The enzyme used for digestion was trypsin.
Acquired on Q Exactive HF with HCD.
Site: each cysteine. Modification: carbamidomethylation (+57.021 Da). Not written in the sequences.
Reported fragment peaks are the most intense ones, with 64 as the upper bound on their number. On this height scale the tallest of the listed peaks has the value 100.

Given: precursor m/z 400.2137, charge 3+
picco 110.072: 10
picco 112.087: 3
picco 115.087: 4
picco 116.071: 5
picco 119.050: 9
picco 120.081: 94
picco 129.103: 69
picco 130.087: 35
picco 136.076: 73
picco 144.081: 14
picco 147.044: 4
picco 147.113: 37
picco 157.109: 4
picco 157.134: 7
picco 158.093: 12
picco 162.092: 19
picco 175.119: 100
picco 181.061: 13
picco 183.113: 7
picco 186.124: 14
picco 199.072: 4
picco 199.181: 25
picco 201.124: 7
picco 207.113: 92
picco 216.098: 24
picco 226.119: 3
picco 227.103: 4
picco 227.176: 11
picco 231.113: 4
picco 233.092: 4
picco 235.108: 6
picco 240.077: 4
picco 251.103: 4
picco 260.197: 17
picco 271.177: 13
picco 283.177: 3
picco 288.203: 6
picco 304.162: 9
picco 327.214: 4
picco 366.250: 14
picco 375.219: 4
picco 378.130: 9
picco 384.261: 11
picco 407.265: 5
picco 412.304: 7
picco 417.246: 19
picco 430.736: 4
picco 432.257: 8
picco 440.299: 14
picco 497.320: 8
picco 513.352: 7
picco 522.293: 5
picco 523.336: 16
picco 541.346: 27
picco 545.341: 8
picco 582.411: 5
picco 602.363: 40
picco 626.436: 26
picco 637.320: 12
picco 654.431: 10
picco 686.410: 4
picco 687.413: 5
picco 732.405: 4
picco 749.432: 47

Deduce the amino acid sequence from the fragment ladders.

The 3+ precursor ion, m/z 400.2137, has neutral mass 1197.619 Da.

Reading from the C-terminal end, the y series starts at water plus a proton (19.018):
y1 175.119: +156.101 = R
y2 304.162: +129.043 = E
y3 417.246: +113.084 = L/I
y4 545.341: +128.095 = K
y5 602.363: +57.022 = G
y6 749.432: +147.069 = F
What remains between the final y ion and the whole peptide (MH+)? 449.19 = a gap of unknown composition

From these steps alone: (449.19 Da)FGKLER. Each L may be isoleucine.

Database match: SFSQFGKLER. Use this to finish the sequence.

449.19 Da is SFSQ, whose residues add up to 449.191.
Calculated mass 1197.614 Da; observed 1197.619 Da.

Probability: 0.99
Fragment ions:
- imm. R-NH3, 112.087
- imm. F, 120.081
- y1-H2O, 157.109
- y1-NH3, 158.093
- y1, 175.119
- a2, 207.113
- b2, 235.108
- y2, 304.162
- y6 2+, 375.219
- y3, 417.246
- y7-NH3 2+, 430.736
- y4, 545.341
- y5, 602.363
- y6-NH3, 732.405
- y6, 749.432
Likely also present: RGILTLK [z=2] - y1 147.113, y2 260.197, b3 327.214, b4 440.299, b5 541.346, b6 654.431